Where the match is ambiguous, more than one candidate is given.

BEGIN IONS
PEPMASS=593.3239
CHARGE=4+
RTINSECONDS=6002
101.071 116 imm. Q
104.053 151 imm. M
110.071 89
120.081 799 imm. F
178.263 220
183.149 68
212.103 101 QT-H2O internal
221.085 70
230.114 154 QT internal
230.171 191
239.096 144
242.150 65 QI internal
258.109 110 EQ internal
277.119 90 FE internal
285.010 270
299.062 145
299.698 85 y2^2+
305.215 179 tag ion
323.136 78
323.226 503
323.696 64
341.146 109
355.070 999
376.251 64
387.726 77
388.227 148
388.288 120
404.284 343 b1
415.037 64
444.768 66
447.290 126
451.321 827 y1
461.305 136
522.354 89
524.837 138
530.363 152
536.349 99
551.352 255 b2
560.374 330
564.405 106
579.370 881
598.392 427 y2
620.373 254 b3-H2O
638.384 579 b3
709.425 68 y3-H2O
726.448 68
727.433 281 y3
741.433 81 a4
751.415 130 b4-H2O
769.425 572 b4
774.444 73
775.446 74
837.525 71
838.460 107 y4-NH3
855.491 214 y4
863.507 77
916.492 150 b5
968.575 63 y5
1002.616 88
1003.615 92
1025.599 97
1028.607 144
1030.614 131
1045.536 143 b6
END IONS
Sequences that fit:
  (tmtpro)-VFSMFEQTQIQEFK(tmtpro) (99%)
Elemental formula: C97[13C]14H170N20[15N]4O30S
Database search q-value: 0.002
Residues the ladder does not order: Q7-Q9

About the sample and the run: Sample source (organism): Mus musculus. Experimental condition: material: heart. Proteins were cut into peptides with trypsin. Instrument and fragmentation method: Orbitrap Fusion Lumos, HCD.